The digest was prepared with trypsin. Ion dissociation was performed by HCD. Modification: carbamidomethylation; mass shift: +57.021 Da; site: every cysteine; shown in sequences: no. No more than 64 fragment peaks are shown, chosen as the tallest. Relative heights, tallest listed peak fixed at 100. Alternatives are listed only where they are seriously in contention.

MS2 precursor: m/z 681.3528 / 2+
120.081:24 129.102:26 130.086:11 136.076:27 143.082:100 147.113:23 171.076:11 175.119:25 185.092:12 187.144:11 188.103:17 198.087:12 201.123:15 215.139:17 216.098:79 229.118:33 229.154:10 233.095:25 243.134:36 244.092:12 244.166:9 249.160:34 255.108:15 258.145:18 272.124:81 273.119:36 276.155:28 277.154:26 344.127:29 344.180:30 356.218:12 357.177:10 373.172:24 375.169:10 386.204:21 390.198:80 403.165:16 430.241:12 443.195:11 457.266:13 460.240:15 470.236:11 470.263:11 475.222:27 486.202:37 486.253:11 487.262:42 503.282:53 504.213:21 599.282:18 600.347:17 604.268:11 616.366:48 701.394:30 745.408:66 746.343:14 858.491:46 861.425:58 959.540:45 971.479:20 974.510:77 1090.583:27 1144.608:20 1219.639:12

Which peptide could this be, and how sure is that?
(+43.01)-VEMTLEILNEK (confidence 99%)

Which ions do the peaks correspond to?
| m/z | ion |
|---|---|
| 143.082 | b1 |
| 272.124 | b2 |
| 390.198 | y3 |
| 216.098 | internal-NE-CO |
| 745.408 | y6 |
| 503.282 | y4 |
| 616.366 | y5 |
| 858.491 | y7 |
| 959.540 | y8 |
| 486.202 | b4-H2O |
| 243.134 | internal-LE |
| 344.180 | internal-TLE |
| 276.155 | y2 |
| 1090.583 | y9 |
| 475.222 | internal-EMTL |
| 129.102 | y1-H2O |
| 233.095 | internal-MT |
| 373.172 | y3-NH3 |
| 147.113 | y1 |
| 504.213 | b4 |
| 258.145 | y2-H2O |
| 599.282 | b5-H2O |
| 215.139 | internal-TL |
| 403.165 | b3 |
| 746.343 | b6 |
| 457.266 | internal-TLEI |
| 244.092 | internal-NE |
| 356.218 | internal-LEI |
| 187.144 | internal-TL-CO |
| 486.253 | y4-NH3 |
| 470.263 | internal-EILN |
| 130.086 | y1-NH3 |
| 357.177 | internal-LNE |
| 375.169 | a3 |